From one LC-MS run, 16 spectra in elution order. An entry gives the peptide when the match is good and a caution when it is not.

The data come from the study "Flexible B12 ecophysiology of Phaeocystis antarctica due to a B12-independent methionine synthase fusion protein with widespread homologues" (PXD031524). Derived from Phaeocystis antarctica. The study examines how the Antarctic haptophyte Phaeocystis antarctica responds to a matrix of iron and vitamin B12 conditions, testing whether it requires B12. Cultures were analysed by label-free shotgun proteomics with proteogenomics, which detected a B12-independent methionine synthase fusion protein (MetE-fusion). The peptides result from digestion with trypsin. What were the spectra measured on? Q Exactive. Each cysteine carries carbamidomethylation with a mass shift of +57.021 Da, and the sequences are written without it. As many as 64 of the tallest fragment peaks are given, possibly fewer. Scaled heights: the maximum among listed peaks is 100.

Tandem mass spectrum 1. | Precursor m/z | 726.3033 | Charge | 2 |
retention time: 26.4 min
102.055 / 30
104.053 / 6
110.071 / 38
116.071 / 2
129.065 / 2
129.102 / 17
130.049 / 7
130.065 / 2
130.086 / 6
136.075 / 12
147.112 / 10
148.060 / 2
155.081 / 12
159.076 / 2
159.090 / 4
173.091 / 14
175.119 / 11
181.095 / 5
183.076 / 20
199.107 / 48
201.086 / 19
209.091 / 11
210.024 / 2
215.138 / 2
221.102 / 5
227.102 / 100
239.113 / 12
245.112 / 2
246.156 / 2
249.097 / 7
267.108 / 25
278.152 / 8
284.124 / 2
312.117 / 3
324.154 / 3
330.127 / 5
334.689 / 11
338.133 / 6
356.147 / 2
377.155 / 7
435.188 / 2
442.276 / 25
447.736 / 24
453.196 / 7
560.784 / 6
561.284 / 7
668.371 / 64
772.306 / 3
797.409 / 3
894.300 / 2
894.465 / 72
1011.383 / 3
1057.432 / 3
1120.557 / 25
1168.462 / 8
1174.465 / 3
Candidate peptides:
1. HEQGIDCGGGYMK	confident
Formula: C59H90N18O21S2 | Mass error: -3.4 ppm | Organism: Phaeocystis antarctica | Residues the ladder does not order: H1-E2, G4-D6, C7-G10
Peak identities: imm E = 102.06, imm M = 104.05, imm H = 110.07, y1-H2O = 129.10, y1-NH3 = 130.09, imm Y = 136.08, y1 = 147.11, a2 = 239.11, b2-H2O = 249.10, b2 = 267.11, y2 = 278.15, b3-H2O = 377.16, y7 = 772.31, b10 = 1011.38, y10 = 1057.43, y11-NH3 = 1168.46, b11 = 1174.47

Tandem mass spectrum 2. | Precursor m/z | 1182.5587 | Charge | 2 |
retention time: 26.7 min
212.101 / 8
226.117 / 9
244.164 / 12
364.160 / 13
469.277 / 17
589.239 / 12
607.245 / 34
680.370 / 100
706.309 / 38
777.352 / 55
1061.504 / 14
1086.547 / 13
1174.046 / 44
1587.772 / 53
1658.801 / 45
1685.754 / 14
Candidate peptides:
1. ENPEHVAPTSTDYKDPNPQPK	fairly confident
Formula: C102H154N28O37 | Mass error: -0.1 ppm | Organism: Phaeocystis antarctica | Residues the ladder does not order: E1-H5, P8-D12, Y13-D15, P16-N17, P18-Q19, P20-K21
Peak identities: int. NP = 212.10, int. PQ = 226.12, y2 = 244.16, int. PEH = 364.16, y4 = 469.28, b5-H2O = 589.24, b5 = 607.25, y6 = 680.37, b6 = 706.31, b7 = 777.35, y9 = 1086.55, precursor-NH3++ = 1174.05, y14 = 1587.77, y15 = 1658.80

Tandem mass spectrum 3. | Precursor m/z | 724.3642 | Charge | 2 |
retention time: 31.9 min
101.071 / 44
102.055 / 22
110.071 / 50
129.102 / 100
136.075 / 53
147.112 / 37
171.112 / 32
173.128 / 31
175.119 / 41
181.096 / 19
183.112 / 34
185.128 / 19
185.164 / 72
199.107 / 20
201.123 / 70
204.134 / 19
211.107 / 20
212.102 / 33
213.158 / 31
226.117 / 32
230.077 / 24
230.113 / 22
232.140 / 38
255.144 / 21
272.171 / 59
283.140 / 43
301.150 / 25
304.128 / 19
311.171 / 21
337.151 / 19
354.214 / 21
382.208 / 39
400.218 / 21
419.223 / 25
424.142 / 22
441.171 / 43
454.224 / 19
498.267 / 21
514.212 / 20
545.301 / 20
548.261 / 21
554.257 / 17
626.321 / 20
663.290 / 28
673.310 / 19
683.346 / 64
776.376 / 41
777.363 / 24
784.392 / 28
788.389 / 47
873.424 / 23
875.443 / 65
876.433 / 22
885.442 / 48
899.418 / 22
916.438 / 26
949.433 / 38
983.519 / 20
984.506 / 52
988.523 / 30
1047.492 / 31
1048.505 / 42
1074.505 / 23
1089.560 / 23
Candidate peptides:
1. AGATVVTASVM[Oxidation]PDGR	fairly confident
Formula: C59H102N18O22S | Mass error: +0.1 ppm | Organism: Phaeocystis antarctica | Residues the ladder does not order: A1-T4, T7-A8, S9-D13
Peak identities: a2 = 101.07, y1 = 175.12, y2 = 232.14, b4-H2O = 283.14, b4 = 301.15, b5-H2O = 382.21, b5 = 400.22, y6-CH4SO = 626.32, y7 = 777.36, y8-CH4SO = 784.39, y9-CH4SO = 885.44, y9 = 949.43, y10-CH4SO = 984.51, y10 = 1048.51
Likely also present: DNQTIVIDESNAK (2+, m/z 723.86): y1 = 147.11, b2 = 230.08, y4 = 419.22, y6 = 663.29, y7 = 776.38, y8 = 875.44, y9 = 988.52

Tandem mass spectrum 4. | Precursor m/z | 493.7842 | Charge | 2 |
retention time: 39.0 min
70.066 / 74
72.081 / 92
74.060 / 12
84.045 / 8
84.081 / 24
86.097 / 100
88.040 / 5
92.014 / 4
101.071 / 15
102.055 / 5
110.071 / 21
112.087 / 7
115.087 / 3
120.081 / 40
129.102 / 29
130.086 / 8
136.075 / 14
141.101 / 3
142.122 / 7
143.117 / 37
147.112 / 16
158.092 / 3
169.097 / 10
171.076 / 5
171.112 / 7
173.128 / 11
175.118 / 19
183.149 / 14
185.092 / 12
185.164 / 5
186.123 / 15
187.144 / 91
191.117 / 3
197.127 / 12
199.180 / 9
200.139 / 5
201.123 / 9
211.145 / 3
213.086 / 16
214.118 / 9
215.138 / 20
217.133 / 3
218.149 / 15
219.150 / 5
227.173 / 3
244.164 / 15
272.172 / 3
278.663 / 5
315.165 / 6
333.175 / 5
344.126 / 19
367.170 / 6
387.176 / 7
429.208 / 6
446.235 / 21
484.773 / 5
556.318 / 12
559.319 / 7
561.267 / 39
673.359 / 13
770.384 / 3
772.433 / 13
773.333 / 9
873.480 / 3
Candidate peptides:
1. ITVNLPSSR	confident
Formula: C42H75N13O14 | Mass error: -1.8 ppm | Organism: Phaeocystis antarctica | Residues the ladder does not order: P6-S8
Peak identities: imm P = 70.07, imm V = 72.08, imm T = 74.06, imm L/I = 86.10, imm R-NH3 = 112.09, y1-NH3 = 158.09, int. TV-CO = 173.13, y1 = 175.12, int. LP-CO = 183.15, int. PS = 185.09, int. VN-CO = 186.12, a2 = 187.14, b2-H2O = 197.13, int. TV = 201.12, int. LP = 211.15, int. VN = 214.12, b2 = 215.14, int. TVN = 315.17, y4-NH3 = 429.21, y4 = 446.24, precursor-H2O++ = 484.77, y5 = 559.32, y6 = 673.36, y7 = 772.43, y8 = 873.48

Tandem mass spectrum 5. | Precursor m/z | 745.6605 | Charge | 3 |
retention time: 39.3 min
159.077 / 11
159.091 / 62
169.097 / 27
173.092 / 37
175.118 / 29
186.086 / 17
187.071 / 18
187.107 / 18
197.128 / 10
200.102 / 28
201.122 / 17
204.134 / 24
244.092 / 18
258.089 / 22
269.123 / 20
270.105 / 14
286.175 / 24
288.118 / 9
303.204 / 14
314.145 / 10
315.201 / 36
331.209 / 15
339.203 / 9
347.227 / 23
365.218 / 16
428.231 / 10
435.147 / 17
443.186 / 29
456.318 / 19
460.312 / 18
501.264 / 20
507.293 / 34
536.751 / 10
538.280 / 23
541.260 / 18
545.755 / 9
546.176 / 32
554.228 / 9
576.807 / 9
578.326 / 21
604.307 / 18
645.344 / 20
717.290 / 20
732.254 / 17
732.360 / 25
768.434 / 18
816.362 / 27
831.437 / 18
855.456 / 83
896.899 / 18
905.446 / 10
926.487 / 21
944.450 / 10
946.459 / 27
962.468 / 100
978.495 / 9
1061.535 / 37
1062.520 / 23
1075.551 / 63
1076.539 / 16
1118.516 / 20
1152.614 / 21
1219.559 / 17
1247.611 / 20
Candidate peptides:
1. AGANEPCCQWVGGTGSGHYVK	fairly confident
Formula: C94H139N29O31S2 | Mass error: -1.6 ppm | Organism: Phaeocystis antarctica | Residues the ladder does not order: A1-A3, P6-Q9, G13-K21
Peak identities: imm W = 159.09, b3 = 200.10, b4 = 314.15, b5 = 443.19, int. PCCQ = 546.18, int. PCCQW = 732.25, y16++ = 896.90, y9 = 905.45, y10-H2O = 944.45, y10 = 962.47, y11 = 1061.54, y12 = 1247.61

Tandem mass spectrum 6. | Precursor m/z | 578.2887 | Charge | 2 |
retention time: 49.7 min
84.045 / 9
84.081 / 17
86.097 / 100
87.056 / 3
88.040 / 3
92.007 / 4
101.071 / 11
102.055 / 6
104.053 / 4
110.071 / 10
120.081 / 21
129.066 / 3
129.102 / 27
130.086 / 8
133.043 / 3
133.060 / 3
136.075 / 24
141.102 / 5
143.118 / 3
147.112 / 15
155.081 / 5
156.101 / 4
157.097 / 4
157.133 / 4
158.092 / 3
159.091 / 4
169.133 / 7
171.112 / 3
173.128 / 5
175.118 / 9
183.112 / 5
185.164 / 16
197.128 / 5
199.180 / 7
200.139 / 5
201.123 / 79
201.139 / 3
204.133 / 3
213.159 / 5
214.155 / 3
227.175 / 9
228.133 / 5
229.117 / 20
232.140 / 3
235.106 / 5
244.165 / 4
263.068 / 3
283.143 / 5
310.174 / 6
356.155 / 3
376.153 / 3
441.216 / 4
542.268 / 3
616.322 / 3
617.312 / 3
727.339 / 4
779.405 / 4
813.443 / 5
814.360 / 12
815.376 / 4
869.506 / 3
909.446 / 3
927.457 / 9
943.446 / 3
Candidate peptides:
1. DILSANTMYK	confident
Formula: C50H82N12O17S | Mass error: -1.1 ppm | Organism: Phaeocystis antarctica | Residues the ladder does not order: D1-I2, L3-S4, A5-N6
Peak identities: imm K-NH3 = 84.08, imm L/I = 86.10, imm N = 87.06, a1 = 88.04, imm M = 104.05, y1-H2O = 129.10, y1-NH3 = 130.09, imm Y = 136.08, y1 = 147.11, int. IL-CO = 199.18, a2 = 201.12, int. IL = 227.18, b2 = 229.12, y2 = 310.17, y3 = 441.22, y4 = 542.27, y6 = 727.34, y8-H2O = 909.45, y8 = 927.46

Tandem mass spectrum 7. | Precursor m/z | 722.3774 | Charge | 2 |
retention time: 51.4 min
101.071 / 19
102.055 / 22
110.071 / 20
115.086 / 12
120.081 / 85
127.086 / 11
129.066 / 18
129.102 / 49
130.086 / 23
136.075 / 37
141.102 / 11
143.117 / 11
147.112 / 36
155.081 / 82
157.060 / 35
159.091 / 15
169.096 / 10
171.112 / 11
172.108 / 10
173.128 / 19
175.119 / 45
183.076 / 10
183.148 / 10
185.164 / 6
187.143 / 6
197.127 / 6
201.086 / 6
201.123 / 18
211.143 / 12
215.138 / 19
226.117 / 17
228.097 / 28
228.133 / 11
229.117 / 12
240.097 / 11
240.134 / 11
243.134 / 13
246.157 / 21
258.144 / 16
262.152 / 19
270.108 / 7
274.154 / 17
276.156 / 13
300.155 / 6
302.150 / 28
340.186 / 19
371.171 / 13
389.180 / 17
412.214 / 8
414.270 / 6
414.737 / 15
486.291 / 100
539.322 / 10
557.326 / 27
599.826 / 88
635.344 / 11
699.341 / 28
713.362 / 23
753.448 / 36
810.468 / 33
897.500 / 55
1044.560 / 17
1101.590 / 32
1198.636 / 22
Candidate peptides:
1. SSAPGFSGPVAPLEK	confident
Formula: C65H102N16O21 | Mass error: -0.2 ppm | Organism: Phaeocystis antarctica | Residues the ladder does not order: P9-V10, P12-L13
Peak identities: imm E = 102.06, imm F = 120.08, int. PG-CO = 127.09, y1-H2O = 129.10, y1-NH3 = 130.09, int. AP-CO = 141.10, int. VA-CO = 143.12, y1 = 147.11, int. PG = 155.08, b2-H2O = 157.06, int. AP = 169.10, int. VA = 171.11, int. PL-CO = 183.15, int. PV = 197.13, int. PL = 211.14, int. LE-CO = 215.14, int. APG = 226.12, b3-H2O = 228.10, int. LE = 243.13, y2-H2O = 258.14, y2 = 276.16, int. PGF = 302.15, int. PLE = 340.19, int. PGFS = 389.18, y4 = 486.29, y5-H2O = 539.32, y5 = 557.33, y12++ = 599.83, y13++ = 635.34, precursor-H2O++ = 713.36, y7 = 753.45, y8 = 810.47, y9 = 897.50, y10 = 1044.56, y11 = 1101.59, y12 = 1198.64

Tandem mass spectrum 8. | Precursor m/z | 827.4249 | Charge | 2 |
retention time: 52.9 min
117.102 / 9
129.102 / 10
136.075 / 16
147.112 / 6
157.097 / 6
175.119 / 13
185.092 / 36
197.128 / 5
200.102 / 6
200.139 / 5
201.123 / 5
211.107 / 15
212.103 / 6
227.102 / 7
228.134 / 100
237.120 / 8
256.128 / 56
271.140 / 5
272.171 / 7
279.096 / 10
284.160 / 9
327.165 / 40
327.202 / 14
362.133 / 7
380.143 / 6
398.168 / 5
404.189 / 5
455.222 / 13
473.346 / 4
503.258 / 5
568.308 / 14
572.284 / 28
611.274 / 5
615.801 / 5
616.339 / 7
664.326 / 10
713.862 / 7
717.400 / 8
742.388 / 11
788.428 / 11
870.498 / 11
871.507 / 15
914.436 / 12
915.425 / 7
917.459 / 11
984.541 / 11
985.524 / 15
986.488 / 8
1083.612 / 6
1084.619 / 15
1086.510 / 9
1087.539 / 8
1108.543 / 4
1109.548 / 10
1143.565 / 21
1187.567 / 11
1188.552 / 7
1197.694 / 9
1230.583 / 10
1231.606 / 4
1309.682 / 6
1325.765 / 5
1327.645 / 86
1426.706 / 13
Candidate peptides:
1. VQVPSPEEATLVNDR	confident
Formula: C70H116N20O26 | Mass error: -1.0 ppm | Organism: Phaeocystis antarctica | Residues the ladder does not order: V1-Q2, P6-E7, A9-T10, N13-D14
Peak identities: int. PS-CO = 157.10, y1 = 175.12, int. PS = 185.09, int. VP = 197.13, a2 = 200.14, b2-NH3 = 211.11, int. PE = 227.10, b2 = 228.13, int. VPS = 284.16, b3 = 327.20, y3 = 404.19, y4 = 503.26, y10++ = 572.28, y11++ = 615.80, y5 = 616.34, y12++ = 664.33, y13++ = 713.86, y7 = 788.43, y8 = 917.46, y10 = 1143.57, y11 = 1230.58, y12 = 1327.65, y13 = 1426.71

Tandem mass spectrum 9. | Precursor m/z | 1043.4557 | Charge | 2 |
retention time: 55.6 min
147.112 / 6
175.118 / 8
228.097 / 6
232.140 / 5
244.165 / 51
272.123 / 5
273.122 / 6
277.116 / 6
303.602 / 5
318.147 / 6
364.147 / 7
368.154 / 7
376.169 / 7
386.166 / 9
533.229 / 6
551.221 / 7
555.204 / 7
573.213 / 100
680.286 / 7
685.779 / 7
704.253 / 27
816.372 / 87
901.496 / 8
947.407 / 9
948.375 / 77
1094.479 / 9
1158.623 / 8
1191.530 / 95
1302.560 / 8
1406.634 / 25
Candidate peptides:
1. ASGTSFESQPFMPSSDADPK	fairly confident
Formula: C89H132N22O34S | Mass error: -1.4 ppm | Organism: Phaeocystis antarctica | Residues the ladder does not order: A1-E7, S8-Q9, P13-D18
Peak identities: y1 = 147.11, y2 = 244.17, int. PSS = 272.12, int. FE = 277.12, int. SFE = 364.15, int. PFM = 376.17, b5-H2O = 386.17, b6-H2O = 533.23, int. PSSDAD = 573.21, b7 = 680.29, y8 = 816.37, y9 = 947.41, y10 = 1094.48, y11 = 1191.53, y12-NH3 = 1302.56

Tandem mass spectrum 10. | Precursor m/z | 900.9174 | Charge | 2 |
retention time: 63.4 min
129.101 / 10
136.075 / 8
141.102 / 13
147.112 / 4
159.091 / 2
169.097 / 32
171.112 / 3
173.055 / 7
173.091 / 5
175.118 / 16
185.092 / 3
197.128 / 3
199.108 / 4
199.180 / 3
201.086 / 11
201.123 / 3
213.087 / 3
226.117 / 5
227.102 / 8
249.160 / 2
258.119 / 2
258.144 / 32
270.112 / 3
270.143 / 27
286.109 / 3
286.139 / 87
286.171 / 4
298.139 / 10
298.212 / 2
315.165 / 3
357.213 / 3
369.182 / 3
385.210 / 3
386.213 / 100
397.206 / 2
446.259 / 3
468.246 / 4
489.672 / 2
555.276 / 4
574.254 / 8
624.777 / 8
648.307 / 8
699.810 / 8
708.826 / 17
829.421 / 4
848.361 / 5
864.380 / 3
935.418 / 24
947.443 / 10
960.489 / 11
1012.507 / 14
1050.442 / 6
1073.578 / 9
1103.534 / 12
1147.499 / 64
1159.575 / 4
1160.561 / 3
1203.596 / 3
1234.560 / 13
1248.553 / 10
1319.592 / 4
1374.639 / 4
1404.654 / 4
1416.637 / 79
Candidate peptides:
1. DGLVPATPDASEFDPNR	fairly confident
Formula: C77H117N21O29 | Mass error: -6.9 ppm | Organism: Phaeocystis antarctica | Residues the ladder does not order: D1-G2, S11-E12, F13-D14, P15-N16
Peak identities: int. PA-CO = 141.10, int. PA = 169.10, int. GL = 171.11, b2 = 173.06, int. AT = 173.09, y1 = 175.12, int. PD-CO = 185.09, int. VP = 197.13, int. TP = 199.11, int. PD = 213.09, a3 = 258.14, int. PAT = 270.14, b3 = 286.14, a4 = 357.21, y3-NH3 = 369.18, b4 = 385.21, y3 = 386.21, y10++ = 574.25, y11++ = 624.78, y5 = 648.31, y13-H2O++ = 699.81, y13++ = 708.83, y7 = 864.38, y8 = 935.42, y9 = 1050.44, y10 = 1147.50, y11 = 1248.55, y12 = 1319.59, y13 = 1416.64

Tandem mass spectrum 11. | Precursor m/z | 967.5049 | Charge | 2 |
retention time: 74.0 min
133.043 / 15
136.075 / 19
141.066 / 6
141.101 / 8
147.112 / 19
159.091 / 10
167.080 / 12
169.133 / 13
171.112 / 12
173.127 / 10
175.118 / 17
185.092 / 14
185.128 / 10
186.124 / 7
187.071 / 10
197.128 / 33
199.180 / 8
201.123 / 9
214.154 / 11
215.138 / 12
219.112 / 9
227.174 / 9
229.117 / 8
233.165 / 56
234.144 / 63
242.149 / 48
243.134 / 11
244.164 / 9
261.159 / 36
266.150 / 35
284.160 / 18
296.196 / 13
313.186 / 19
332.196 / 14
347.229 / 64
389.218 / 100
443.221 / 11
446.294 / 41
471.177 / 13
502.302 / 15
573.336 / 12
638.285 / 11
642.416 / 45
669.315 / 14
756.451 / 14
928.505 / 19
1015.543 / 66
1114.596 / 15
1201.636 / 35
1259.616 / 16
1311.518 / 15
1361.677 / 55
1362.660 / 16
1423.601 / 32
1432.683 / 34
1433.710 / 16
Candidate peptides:
1. FLQLACSVSGDNPVVISK	confident
Formula: C85H140N22O27S | Mass error: -1.4 ppm | Organism: Phaeocystis antarctica | Residues the ladder does not order: F1-L2, G10-D11, P13-V14
Peak identities: imm C(cam) = 133.04, y1 = 147.11, int. PV-CO = 169.13, int. IS-CO = 173.13, int. LA = 185.13, int. PV = 197.13, int. IS = 201.12, int. LQ-CO = 214.15, a2 = 233.17, y2 = 234.14, int. LQ = 242.15, b2 = 261.16, int. PVV = 296.20, int. QLA = 313.19, y3 = 347.23, b3 = 389.22, y4 = 446.29, b4 = 502.30, b5 = 573.34, y6 = 642.42, y7 = 756.45, y9 = 928.51, y10 = 1015.54, y11 = 1114.60, y12 = 1201.64, y13 = 1361.68, y14 = 1432.68

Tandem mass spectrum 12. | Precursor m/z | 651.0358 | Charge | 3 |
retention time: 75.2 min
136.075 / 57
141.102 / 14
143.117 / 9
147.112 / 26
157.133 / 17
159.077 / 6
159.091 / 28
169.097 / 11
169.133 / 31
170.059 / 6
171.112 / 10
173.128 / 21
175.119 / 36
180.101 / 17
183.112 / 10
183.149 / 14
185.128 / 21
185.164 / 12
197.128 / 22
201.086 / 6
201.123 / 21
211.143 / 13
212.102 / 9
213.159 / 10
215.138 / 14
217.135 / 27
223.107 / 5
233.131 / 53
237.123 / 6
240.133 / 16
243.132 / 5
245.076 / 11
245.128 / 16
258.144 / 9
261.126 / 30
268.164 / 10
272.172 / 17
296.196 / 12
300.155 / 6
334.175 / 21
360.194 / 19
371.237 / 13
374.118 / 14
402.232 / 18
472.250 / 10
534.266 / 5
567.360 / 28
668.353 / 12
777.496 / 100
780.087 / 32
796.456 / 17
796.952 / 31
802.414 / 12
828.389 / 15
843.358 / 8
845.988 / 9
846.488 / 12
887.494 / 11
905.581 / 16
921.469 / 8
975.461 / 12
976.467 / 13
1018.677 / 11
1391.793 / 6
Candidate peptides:
1. M[Oxidation]LVTVDEELKPLPVPVR	confident
Formula: C88H151N21O26S | Mass error: -0.2 ppm | Organism: Phaeocystis antarctica | Residues the ladder does not order: M1-L2, T4-V5, D6-E8, L9-K10, P11-L12, P13-V14, P15-V16
Peak identities: y1 = 175.12, b2-CH4SO = 197.13, a2 = 233.13, b2 = 261.13, b3-CH4SO = 296.20, b3 = 360.19, y3 = 371.24, int. DEE = 374.12, y5 = 567.36, y7 = 777.50, y14++ = 796.46, y14++ M+1 = 796.95, y15++ = 845.99, y15++ M+1 = 846.49, y9 = 1018.68, y12 = 1391.79

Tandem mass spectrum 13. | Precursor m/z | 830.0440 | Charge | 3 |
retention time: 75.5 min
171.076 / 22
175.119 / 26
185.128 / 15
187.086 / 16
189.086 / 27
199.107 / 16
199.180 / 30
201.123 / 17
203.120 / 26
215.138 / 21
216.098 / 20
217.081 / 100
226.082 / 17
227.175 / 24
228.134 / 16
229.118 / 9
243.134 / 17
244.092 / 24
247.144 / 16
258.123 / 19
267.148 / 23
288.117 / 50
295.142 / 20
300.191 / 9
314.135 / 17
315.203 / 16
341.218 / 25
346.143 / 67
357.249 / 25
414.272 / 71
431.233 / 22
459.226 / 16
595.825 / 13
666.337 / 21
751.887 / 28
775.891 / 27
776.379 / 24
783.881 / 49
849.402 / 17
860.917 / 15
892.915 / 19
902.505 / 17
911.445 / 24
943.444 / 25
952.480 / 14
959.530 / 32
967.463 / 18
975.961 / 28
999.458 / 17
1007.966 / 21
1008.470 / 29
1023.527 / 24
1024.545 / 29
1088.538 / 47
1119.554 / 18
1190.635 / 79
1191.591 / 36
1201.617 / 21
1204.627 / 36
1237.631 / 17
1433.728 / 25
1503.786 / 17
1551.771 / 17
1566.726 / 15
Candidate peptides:
1. TDAWETSMPTDFM[Oxidation]GPYREPLK	tentative
2. TDAWETSM[Oxidation]PTDFMGPYREPLK	tentative
The site of the modification is ambiguous.
Organism: Phaeocystis antarctica
Peak identities for the leading candidate: a2 = 189.09, b2 = 217.08, b3 = 288.12, int. PTD = 314.14, y3 = 357.25, y13-CH4SO++ = 751.89, y13++ = 783.88, y14++ = 849.40, y15-CH4SO++ = 860.92, y15++ = 892.92, y7 = 902.51, y16-CH4SO++ = 911.45, y16++ = 943.44, y8 = 959.53, y17-CH4SO++ = 975.96, y17-NH3++ = 999.46, y17++ = 1007.97, y17++ M+1 = 1008.47

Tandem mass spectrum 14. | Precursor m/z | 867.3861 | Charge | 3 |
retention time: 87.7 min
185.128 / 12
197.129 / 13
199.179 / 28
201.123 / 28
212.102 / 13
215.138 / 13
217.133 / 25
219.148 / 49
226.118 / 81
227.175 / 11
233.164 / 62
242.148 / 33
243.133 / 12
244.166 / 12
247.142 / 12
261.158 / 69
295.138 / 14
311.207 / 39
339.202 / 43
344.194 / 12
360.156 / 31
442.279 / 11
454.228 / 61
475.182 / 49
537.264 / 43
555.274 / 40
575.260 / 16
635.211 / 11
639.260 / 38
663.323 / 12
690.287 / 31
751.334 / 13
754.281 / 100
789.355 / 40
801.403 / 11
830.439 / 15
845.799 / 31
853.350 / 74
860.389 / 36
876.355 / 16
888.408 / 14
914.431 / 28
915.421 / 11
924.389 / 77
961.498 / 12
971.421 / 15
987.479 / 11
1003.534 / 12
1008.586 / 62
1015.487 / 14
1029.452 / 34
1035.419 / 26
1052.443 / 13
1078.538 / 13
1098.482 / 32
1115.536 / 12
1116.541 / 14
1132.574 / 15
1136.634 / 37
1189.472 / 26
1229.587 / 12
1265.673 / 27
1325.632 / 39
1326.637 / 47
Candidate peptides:
1. FVPGAIDTPFDDCLQAVDCAM[Oxidation]NK	fairly confident
Formula: C111H170N28O38S3 | Mass error: -1.1 ppm | Organism: Phaeocystis antarctica | Residues the ladder does not order: F1-V2, G4-T8, P9-L14, C19-M21, N22-K23
Peak identities: a2 = 219.15, int. PGA = 226.12, int. GAI = 242.15, b2 = 247.14, y2 = 261.16, int. PGAI = 339.20, b3 = 344.19, int. PFD = 360.16, int. PGAID = 454.23, int. PFDD = 475.18, int. PGAIDT = 555.27, y5-CH4SO = 575.26, int. PFDDC = 635.21, y5 = 639.26, y6-CH4SO = 690.29, y6 = 754.28, y7-CH4SO = 789.36, b8 = 801.40, y7 = 853.35, y8-CH4SO = 860.39, y8 = 924.39, y9-NH3 = 1035.42, y9 = 1052.44

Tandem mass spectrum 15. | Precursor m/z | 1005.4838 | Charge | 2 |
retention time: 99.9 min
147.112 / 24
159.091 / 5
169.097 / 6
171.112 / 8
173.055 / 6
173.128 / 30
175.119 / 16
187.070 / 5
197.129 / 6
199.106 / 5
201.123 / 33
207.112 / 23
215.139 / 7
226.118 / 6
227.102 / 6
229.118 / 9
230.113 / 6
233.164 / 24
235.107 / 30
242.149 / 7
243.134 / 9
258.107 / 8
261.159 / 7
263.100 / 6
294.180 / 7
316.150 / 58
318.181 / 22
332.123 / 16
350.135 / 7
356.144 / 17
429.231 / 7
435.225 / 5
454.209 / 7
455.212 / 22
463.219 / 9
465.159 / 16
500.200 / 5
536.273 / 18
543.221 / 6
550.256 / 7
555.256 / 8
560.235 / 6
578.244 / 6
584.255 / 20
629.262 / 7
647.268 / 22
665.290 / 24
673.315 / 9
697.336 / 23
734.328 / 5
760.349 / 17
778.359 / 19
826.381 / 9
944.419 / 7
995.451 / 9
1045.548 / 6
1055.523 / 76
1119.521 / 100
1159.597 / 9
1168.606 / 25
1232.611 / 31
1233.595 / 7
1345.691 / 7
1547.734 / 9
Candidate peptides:
1. SLDFSDILPEEVELEM[Oxidation]K	confident
Formula: C88H140N18O33S | Mass error: -1.0 ppm | Organism: Phaeocystis antarctica | Residues the ladder does not order: S1-L2, P9-E13, L14-M16
Peak identities: y1 = 147.11, a2 = 173.13, int. PE-CO = 199.11, b2 = 201.12, int. FS-CO = 207.11, int. EL-CO = 215.14, int. PE = 227.10, int. LD = 229.12, int. FS = 235.11, int. EL = 243.13, int. DF = 263.10, b3 = 316.15, int. DFS-H2O = 332.12, int. DFS = 350.14, int. PEE = 356.14, int. SDIL = 429.23, a4 = 435.23, int. PEEV = 455.21, b4 = 463.22, int. DFSD = 465.16, y4 = 536.27, b5 = 550.26, int. PEEVE = 584.26, b6-H2O = 647.27, int. PEEVEL = 697.34, b7-H2O = 760.35, b7 = 778.36, y9-CH4SO = 1055.52, y9 = 1119.52, y10-CH4SO = 1168.61, y10 = 1232.61, y11 = 1345.69, y13 = 1547.73

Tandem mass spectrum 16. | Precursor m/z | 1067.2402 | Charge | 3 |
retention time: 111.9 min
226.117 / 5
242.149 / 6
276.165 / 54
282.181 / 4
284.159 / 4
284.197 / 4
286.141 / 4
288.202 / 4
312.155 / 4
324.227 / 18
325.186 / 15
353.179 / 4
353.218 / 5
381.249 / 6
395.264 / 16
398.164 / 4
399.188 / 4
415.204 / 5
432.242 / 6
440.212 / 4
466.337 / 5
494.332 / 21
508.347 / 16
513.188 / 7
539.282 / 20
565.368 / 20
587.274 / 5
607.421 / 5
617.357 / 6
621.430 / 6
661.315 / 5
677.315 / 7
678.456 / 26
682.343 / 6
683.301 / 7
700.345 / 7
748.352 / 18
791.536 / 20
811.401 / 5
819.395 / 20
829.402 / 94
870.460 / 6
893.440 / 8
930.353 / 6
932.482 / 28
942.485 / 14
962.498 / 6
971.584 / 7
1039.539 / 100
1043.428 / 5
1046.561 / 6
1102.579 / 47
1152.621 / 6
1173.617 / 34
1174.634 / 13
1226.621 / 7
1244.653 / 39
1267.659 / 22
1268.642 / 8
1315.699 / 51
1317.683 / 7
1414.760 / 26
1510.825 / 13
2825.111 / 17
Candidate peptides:
1. LGIPIIAILDTNCDPNLVDIPIPANDDAVK	fairly confident
Formula: C142H235N35O46S | Mass error: +4.4 ppm | Organism: Phaeocystis antarctica | Residues the ladder does not order: L1-I3, L9-V18, P23-A24, N25-D26, D27-K30
Peak identities: int. IPA = 282.18, b3 = 284.20, int. DAV = 286.14, int. IPI = 324.23, int. PNL = 325.19, b4 = 381.25, int. PIIA = 395.26, int. PAND = 398.16, y8++ = 415.20, y4 = 432.24, int. DPNL = 440.21, a5 = 466.34, b5 = 494.33, int. PIIAI = 508.35, int. PNLVD = 539.28, b6 = 607.42, int. PIIAIL = 621.43, y6 = 661.32, b7 = 678.46, b8 = 791.54, y8 = 829.40, y9 = 942.49, y10 = 1039.54, y11 = 1152.62, y12 = 1267.66